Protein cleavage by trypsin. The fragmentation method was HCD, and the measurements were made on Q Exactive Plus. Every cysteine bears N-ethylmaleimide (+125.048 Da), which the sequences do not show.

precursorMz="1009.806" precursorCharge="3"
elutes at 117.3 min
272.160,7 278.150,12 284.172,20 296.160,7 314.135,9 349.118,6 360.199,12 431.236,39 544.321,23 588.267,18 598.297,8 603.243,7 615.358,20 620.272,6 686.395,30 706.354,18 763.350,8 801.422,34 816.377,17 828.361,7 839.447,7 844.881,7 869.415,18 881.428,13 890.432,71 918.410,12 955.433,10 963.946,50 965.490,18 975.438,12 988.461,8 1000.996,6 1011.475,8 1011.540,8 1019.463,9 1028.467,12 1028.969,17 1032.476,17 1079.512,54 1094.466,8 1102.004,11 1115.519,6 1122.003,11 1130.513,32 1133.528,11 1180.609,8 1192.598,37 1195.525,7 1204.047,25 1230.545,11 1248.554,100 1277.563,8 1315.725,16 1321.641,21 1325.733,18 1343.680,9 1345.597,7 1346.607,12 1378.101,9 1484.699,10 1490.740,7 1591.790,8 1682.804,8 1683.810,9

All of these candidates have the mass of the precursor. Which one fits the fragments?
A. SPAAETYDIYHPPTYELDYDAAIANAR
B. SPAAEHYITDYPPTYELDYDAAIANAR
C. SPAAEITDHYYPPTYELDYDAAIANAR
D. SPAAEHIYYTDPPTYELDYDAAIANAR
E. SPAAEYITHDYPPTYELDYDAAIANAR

Answer: D
Matched ions (b and y): 16 for A, 17 for B, 17 for C, 19 for D and 16 for E.

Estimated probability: 99%
Fragment assignments: 360.199 y3 +NAR | 431.236 y4 +A | 544.321 y5 +I | 615.358 y6 +A | 686.395 y7 +A | 801.422 y8 +D | 1079.512 y10 +DY | 1192.598 y11 +L | 1321.641 y12 +E | 1484.699 y13 +Y | 1682.804 y15 +PT | 890.432 y16^2+ +P | 706.354 b7 | 869.415 b8 +Y | 1032.476 b9 +Y | 1133.528 b10 +T | 1248.554 b11 +D | 1345.597 b12 +P | 918.410 b16^2+ | 881.428 y16-18^2+ | 1115.519 b10-18 | 1230.545 b11-18 | 763.350 b14-18^2+ | 844.881 b15-18^2+ | 278.150 int. PPT-18 | 296.160 int. PPT | 314.135 int. TDP | 588.267 int. PPTYE | 1683.810 y15 isotope